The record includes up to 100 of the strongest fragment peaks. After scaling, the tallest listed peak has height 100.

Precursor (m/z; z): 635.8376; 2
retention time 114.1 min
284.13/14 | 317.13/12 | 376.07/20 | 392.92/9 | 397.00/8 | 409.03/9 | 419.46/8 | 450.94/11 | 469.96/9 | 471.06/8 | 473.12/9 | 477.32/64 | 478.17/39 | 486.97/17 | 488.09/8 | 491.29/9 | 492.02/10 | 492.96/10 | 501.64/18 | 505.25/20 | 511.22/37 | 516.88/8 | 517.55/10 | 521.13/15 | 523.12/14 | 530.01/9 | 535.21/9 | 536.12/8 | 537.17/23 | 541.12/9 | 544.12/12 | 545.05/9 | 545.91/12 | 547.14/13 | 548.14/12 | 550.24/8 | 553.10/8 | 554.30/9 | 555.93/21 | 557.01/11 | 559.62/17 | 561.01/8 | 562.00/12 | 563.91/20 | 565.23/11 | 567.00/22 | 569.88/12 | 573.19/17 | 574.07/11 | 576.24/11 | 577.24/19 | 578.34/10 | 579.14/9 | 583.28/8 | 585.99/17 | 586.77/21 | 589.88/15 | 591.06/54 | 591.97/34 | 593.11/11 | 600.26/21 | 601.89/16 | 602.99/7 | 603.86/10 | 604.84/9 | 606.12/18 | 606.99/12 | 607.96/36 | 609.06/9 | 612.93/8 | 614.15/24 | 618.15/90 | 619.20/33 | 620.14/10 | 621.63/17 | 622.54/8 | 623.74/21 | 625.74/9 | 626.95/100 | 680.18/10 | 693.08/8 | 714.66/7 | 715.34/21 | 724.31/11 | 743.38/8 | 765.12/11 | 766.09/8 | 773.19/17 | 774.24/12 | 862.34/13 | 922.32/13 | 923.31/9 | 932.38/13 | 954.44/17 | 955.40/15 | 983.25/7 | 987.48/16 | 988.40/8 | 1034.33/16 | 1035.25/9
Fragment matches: 409.03 = y4, 505.25 = b2 +(tmt)-FQ, 715.34 = b4 +PL, 862.34 = b5 +F, 477.32 = a2, 626.95 = precursor-H2O 2+
Interpretation: (tmt)-FQPLFGDFA
Match confidence: 0.35
Competing matches: other, 0.65

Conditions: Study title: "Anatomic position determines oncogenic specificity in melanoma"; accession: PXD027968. The sample was sourced from Homo sapiens. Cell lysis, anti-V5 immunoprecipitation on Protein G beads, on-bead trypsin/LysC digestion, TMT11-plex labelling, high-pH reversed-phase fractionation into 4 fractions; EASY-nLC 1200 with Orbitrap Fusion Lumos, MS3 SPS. Sample conditions: strain: WM3918; material: melanoma cells; genotype: CRKL overexpression; extract: anti-V5 immunoprecipitation; multiplexed groups: V5-tagged CRKL bait (6 replicates) and untagged CRKL control (5 replicates). Proteins were digested with trypsin. The peptide ions were fragmented by CID; the mass spectrometer was Orbitrap Fusion Lumos. Fragment masses are of low resolution, good to about 0.5 m/z.